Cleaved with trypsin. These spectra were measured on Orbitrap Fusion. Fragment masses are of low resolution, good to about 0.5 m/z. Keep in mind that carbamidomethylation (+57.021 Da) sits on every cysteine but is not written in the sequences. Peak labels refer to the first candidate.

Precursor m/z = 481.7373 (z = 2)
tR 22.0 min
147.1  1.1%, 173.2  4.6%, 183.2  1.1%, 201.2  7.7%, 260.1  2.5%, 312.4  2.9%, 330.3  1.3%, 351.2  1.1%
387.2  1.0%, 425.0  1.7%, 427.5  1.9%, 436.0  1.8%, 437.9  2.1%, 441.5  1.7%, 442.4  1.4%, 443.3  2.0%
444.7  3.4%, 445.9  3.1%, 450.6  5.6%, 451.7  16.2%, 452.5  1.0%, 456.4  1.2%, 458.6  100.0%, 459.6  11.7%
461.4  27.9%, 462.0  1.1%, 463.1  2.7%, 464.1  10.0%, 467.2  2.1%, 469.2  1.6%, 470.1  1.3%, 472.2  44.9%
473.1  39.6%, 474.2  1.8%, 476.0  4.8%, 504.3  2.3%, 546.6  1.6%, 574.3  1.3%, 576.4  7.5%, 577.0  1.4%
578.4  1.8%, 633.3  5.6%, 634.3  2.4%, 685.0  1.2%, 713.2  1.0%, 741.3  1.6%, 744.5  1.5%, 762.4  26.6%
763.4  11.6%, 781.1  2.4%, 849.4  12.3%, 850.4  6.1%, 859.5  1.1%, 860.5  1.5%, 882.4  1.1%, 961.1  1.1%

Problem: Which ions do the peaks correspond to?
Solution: 260.1 y2, 504.3 y4, 633.3 y5, 762.4 y6, 849.4 y7, 201.2 b2, 173.2 a2, 634.3 y5 13C, 763.4 y6 13C, 850.4 y7 13C

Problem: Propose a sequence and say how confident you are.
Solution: LSEEDELK, 0.99

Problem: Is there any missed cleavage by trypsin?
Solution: There are none.

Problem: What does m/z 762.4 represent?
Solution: The ion y6 accounts for m/z 762.4: the last 6 residues (EEDELK), charge 1+.